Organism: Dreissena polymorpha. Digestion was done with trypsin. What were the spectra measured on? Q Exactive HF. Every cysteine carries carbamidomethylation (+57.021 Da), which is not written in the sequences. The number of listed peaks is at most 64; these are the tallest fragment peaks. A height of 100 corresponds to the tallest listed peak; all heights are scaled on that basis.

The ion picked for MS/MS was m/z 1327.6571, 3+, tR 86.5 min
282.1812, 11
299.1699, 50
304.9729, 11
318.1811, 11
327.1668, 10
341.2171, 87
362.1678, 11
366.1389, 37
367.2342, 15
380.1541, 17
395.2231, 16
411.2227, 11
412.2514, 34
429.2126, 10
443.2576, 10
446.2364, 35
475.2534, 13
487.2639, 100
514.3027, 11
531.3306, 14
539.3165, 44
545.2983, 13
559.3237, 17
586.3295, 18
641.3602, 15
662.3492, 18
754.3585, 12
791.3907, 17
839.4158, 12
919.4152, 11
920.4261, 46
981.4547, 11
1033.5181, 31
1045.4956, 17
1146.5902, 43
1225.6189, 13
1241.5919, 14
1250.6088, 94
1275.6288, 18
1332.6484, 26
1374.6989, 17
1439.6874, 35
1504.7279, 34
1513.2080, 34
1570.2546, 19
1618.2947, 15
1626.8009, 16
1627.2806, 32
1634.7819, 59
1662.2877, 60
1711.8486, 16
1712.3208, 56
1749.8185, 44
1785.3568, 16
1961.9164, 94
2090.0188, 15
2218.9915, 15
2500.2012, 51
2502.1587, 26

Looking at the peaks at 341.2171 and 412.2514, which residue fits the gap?
The gap amounts to 71.0343; the matching residue is alanine (A) at residue mass 71.0371.

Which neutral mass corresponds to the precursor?
3979.949 Da. Working: subtract the proton mass 1.00728 from the m/z, then multiply by 3.

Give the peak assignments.
- 662.3492: y5+
- 791.3907: y6+
- 920.4261: y7+
- 1033.5181: y8+
- 1146.5902: y9+
- 1275.6288: y10+
- 1374.6989: y11+
- 1634.7819: y13+
- 1749.8185: y14+
- 1961.9164: y16+
- 981.4547: y16++
- 2090.0188: y17+
- 1045.4956: y17++
- 2500.2012: y21+
- 1250.6088: y21++
- 1439.6874: y24++
- 1513.2080: y25++
- 1626.8009: y27++
- 1662.2877: y28++
- 1711.8486: y29++
- 1785.3568: y30++
- 341.2171: b3+
- 412.2514: b4+
- 559.3237: b5+
- 1241.5919: y21-H2O++
- 1504.7279: y25-NH3++
- 1618.2947: y27-NH3++
- 395.2231: b4-NH3+
- 641.3602: b6-NH3+
- 531.3306: a5+
- 282.1812: int PAL
- 299.1699: int NLA
- 318.1811: int AFV
- 362.1678: int TYP
- 411.2227: int PALE
- 446.2364: int NLAF
- 539.3165: int PALEK

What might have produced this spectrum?
#1 LNLAFVANLFNTYPALEKPDDMEVELIEETREEK	strong

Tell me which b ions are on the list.
b3, b4 and b5.